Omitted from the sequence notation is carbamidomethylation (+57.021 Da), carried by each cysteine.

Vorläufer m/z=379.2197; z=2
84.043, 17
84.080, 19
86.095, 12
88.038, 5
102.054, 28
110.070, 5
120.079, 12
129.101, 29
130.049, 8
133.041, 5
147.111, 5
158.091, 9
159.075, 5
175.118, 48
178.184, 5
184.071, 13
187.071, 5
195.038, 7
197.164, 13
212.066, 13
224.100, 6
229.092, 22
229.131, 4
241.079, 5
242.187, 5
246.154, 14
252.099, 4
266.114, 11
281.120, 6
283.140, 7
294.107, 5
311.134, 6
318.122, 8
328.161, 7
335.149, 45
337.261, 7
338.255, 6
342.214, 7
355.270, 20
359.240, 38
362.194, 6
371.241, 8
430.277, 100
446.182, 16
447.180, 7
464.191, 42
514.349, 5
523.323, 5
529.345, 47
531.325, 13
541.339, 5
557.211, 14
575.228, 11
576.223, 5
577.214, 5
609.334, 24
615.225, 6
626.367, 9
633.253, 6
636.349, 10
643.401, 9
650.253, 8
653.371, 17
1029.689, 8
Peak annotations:
  175.118 y1+ +R
  246.154 y2+ +A
  359.240 y3+ +L
  430.277 y4+ +A
  529.345 y5+ +V
  229.092 b2+ +NN
  328.161 b3+ +V
  158.091 y1-NH3+
  229.131 y2-NH3+
  342.214 y3-NH3+
  626.367 y6-NH3+
  212.066 b2-NH3+
  311.134 b3-NH3+
  86.095 immonium L/I
Candidate sequences: {"NNVALAR": "almost certain"}
PTMs: none
Formula: C31H56N12O10
Calculated mass: 756.4242 Da
Share of listed intensity explained: 38%
Bonds covered: 5 of 6
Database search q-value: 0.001
Stretches of unproven order: none

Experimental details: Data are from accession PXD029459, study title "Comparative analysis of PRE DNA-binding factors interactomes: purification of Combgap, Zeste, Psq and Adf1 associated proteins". Sample source (organism): Drosophila melanogaster. Sample details: strain: S2 cells; material: nuclear extract; extract: immunoprecipitation eluate. Cleavage enzyme: trypsin. Measured on Orbitrap Fusion Lumos.